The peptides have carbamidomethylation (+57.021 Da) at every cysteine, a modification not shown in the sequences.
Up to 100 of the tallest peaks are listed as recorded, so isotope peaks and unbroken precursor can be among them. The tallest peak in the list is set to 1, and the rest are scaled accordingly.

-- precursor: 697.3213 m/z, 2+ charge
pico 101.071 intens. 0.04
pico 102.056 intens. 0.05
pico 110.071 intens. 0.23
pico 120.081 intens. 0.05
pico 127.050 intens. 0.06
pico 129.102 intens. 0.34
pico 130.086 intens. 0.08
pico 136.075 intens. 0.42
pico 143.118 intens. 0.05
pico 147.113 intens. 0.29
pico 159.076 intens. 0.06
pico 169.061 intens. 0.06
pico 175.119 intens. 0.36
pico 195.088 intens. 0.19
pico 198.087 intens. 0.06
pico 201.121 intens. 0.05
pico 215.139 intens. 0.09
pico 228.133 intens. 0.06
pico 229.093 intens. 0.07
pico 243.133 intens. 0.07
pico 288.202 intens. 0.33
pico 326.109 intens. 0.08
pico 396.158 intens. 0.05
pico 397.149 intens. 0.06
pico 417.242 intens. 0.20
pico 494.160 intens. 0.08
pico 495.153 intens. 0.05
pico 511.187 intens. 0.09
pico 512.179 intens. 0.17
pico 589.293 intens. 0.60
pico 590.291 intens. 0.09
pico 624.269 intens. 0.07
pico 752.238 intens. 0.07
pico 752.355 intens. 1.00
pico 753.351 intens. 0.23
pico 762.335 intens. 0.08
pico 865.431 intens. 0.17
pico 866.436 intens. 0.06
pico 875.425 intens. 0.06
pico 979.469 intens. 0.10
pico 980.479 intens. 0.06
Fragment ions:
175.12 y1+
288.20 y2+
417.24 y3+
589.29 y5+
752.36 y6+
865.43 y7+
979.47 y8+
169.06 b2-H2O+
397.15 b5-H2O+
511.19 b6-H2O+
512.18 b6-NH3+
624.27 b7-H2O+
102.06 a1+
159.08 a2+
215.14 internal-EL-CO
228.13 internal-NI
229.09 internal-NN
243.13 internal-EL
136.08 immonium Y
590.29 y5+ isotope
866.44 y7+ isotope
980.48 y8+ isotope
Leading candidate: EGGGNNIYGDELR [99%]
Mods: none | Elemental formula: C57H88N18O23 | Calculated monoisotopic mass: 1392.6270 Da | Precursor mass error: +0.8 ppm | Explained intensity: 66% | Backbone bonds with an ion: 7 of 12 | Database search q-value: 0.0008 | Observed mass: 1392.628 Da | Residues whose order the peaks leave open: E1-N5, G9-D10

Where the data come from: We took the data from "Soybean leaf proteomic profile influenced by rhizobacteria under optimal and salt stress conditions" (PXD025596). Species sampled: Glycine max. Sample details: material: leaf; setting: growth chamber, vermiculite; time: 28 days after planting. Cleavage enzyme: trypsin. Measured on Q Exactive HF.